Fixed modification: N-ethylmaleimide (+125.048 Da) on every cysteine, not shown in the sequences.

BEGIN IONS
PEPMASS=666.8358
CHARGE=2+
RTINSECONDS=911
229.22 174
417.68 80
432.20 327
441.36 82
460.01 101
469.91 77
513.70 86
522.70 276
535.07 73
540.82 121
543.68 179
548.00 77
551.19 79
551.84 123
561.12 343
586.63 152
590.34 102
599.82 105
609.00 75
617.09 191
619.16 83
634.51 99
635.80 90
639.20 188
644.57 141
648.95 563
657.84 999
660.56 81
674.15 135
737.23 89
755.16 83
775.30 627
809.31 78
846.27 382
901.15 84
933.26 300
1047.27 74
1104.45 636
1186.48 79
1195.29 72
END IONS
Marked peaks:
| m/z | ion |
|---|---|
| 229.22 | b(2) |
| 432.20 | y(4) |
| 469.91 | b(5)-NH3 |
| 543.68 | y(11)-H2O++ |
| 561.12 | y(5) |
| 617.09 | y(12)++ |
| 657.84 | prec-H2O++ |
| 674.15 | y(6) |
| 755.16 | b(8)-NH3 |
| 775.30 | y(7) |
| 846.27 | y(8) |
| 901.15 | b(9) |
| 933.26 | y(9) |
| 1047.27 | y(10) |
| 1104.45 | y(11) |
| 1186.48 | b(12) |
Peptide matches:
- VEGNSATIEGVEK (99%)
Modified residues: none | Intensity explained: 61% | Cleavages seen: 10 of 12 | Stretches of unproven order: G10-E12

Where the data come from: The protease used was trypsin. Fragmentation: CID; instrument: Orbitrap Fusion Lumos. Fragment tolerance: 0.5 m/z.